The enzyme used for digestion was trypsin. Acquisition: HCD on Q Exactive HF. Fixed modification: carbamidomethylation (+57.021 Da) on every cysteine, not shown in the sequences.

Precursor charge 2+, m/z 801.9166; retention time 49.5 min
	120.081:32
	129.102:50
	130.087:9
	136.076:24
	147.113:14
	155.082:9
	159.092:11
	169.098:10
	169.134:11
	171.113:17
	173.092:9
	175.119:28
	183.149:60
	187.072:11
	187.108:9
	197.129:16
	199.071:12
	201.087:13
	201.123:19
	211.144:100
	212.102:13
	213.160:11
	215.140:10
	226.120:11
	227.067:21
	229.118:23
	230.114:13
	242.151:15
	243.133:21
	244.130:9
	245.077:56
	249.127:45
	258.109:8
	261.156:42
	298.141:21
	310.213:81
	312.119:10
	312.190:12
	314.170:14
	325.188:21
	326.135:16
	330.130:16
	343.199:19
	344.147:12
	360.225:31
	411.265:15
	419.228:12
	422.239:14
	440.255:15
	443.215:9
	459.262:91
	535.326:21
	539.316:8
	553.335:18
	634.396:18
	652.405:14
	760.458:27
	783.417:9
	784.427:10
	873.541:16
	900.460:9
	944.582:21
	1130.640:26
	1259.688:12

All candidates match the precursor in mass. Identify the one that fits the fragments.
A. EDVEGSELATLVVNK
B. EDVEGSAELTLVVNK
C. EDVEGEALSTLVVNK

Answer C: EDVEGEALSTLVVNK. Matched fragment ions of the b and y series: 7 for A, 7 for B and 10 for C.

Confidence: 0.99
Peaks accounted for: 129.102 y1-H2O; 130.087 y1-NH3; 147.113 y1; 227.067 b2-H2O; 244.130 y2-NH3; 245.077 b2; 258.109 internal GEA; 261.156 y2; 314.170 internal EAL; 326.135 b3-H2O; 343.199 y3-NH3; 344.147 b3; 360.225 y3; 760.458 y7; 873.541 y8; 944.582 y9; 1130.640 y11; 1259.688 y12